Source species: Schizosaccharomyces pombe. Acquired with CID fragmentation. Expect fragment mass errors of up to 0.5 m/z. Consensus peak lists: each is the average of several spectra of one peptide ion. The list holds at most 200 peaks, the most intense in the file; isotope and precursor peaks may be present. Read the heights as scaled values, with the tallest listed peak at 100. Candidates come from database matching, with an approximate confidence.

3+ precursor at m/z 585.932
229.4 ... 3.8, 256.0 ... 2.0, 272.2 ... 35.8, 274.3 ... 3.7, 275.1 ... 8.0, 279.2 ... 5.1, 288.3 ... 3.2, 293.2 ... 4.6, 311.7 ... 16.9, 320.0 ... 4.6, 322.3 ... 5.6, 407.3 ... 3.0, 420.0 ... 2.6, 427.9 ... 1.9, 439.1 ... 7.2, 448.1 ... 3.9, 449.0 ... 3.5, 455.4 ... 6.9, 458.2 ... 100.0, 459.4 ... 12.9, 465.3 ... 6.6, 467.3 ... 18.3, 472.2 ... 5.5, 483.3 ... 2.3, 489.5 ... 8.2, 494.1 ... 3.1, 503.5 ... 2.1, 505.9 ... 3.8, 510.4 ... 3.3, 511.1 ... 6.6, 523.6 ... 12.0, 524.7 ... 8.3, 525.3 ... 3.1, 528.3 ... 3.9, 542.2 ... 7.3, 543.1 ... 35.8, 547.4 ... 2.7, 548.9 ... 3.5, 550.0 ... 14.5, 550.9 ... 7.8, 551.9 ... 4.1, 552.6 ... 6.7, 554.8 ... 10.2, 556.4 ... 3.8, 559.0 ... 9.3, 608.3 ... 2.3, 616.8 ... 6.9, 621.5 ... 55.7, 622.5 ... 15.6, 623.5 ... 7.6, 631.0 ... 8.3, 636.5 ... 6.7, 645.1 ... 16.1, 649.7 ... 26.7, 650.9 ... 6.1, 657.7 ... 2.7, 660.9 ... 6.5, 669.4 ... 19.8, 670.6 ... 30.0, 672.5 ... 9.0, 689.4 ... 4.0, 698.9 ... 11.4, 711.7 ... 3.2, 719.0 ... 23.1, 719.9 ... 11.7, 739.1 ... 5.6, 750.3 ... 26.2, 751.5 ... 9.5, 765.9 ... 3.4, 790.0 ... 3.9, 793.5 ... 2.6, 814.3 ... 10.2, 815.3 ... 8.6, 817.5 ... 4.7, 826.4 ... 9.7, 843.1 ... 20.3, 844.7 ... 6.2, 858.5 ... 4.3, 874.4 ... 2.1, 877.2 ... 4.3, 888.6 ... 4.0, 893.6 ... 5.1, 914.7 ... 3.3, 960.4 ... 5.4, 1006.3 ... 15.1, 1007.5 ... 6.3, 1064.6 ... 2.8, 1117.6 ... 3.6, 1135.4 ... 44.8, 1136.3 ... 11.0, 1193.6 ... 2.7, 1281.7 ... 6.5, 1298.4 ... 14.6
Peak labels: 458.2 y(3) | 621.5 y(4) | 1135.4 b(10) | 272.2 y(2) | 543.1 y(8)^2 | 649.7 b(11)^2 | 750.3 y(5) | 719.0 y(11)^2 | 843.1 b(8) | 467.3 b(4) | 645.1 y(10)^2 | 622.5 y(4) 13C | 1006.3 b(9) | 1298.4 b(11) | 459.4 y(3) 13C | 1136.3 b(10) 13C | 616.8 y(9)^2 | 320.0 b(3)
Sequence: YGVFGFGDYEYWPR - 99%
Mods: none | Calculated mass: 1754.7729 Da | Intensity explained: 51% | Cleavages seen: 9 of 13 | From protein: Sulfite reductase [NADPH] subunit beta (sir1, Q1K9C2) | Order not fixed by the main ion series: Y1-V3, G7-D8, P13-R14